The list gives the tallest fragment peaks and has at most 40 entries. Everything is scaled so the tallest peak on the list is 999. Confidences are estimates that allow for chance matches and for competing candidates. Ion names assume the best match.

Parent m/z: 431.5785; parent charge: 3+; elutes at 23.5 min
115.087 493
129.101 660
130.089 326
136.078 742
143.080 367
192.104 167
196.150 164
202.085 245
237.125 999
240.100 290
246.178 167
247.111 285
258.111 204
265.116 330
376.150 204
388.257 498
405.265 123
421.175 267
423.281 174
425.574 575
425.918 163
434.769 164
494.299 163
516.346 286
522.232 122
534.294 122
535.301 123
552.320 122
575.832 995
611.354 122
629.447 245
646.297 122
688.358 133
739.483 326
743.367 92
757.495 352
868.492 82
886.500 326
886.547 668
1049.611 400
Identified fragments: 246.18 -> y2 +VK, 388.26 -> y4 +AA, 516.35 -> y5 +K, 629.45 -> y6 +I, 757.50 -> y7 +Q, 886.55 -> y8 +E, 1049.61 -> y9 +Y, 575.83 -> y10^2+ +T, 611.35 -> y11^2+ +A, 143.08 -> b2 +AA, 130.09 -> y1-NH3, 434.77 -> y8-H2O^2+, 646.30 -> b6-H2O, 115.09 -> a2, 425.57 -> precursor-H2O^3+, 240.10 -> int(EQ-H2O), 258.11 -> int(EQ), 421.18 -> int(YEQ), 136.08 -> imm(Y)
First choice: AATYEQIKAAVK
Reliability: 0.99
Mods: none
Chemical formula: C58H97N15O18
Calculated monoisotopic mass: 1291.7136 Da
Backbone bonds with an ion: 9 of 11
Protein match: Glyceraldehyde-3-phosphate dehydrogenase A (gapA, P0A9B4)
Residues: 250-261
Organism: Escherichia coli
Neutral mass: 1291.714 Da
Order not fixed by the main ion series: V11-K12

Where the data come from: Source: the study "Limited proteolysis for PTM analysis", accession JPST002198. A mycobacterial DNA-binding protein with a long lysine-rich intrinsically disordered region was analysed for post-translational modifications by limited trypsin proteolysis. The native mycobacterial protein was compared with a recombinant version expressed in E. coli, which lacked the lysine methylation. Purified protein subjected to limited proteolysis with trypsin; peptides analysed by LC-MS/MS on a TripleTOF 5600. The peptides result from digestion with trypsin. The mass spectrometer was TripleTOF 5600.